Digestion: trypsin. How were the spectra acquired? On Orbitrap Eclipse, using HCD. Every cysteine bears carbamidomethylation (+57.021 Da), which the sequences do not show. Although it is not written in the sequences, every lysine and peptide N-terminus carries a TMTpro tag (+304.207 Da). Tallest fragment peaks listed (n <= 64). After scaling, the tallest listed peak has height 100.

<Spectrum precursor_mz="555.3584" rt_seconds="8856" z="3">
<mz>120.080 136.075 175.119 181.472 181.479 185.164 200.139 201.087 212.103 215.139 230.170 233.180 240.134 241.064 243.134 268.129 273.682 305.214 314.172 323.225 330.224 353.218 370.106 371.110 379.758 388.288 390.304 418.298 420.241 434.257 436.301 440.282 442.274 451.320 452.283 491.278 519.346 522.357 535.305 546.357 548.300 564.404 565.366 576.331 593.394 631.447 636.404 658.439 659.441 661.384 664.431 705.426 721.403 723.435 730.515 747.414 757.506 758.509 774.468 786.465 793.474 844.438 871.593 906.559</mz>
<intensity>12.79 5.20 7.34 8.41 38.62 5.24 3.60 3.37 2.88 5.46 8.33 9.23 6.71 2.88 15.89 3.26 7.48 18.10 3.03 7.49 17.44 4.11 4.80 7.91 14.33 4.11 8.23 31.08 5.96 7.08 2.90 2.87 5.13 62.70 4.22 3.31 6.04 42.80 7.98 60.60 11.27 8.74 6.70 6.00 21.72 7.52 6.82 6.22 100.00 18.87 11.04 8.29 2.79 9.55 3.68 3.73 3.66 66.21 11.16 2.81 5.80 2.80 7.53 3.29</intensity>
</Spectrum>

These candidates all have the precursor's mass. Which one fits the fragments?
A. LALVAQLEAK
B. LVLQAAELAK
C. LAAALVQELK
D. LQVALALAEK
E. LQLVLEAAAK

E; LQLVLEAAAK.

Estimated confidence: 0.99
Fragment matches:
| m/z | ion |
|---|---|
| 451.320 | y1 |
| 522.357 | y2 |
| 593.394 | y3 |
| 664.431 | y4 |
| 793.474 | y5 |
| 906.559 | y6 |
| 418.298 | b1 |
| 546.357 | b2 |
| 659.441 | b3 |
| 758.509 | b4 |
| 871.593 | b5 |
| 390.304 | a1 |
| 631.447 | a3 |
| 730.515 | a4 |
| 201.087 | internal EA |
| 215.139 | internal LE-CO |
| 243.134 | internal LE |
| 314.172 | internal LEA |
| 305.214 | intact tag |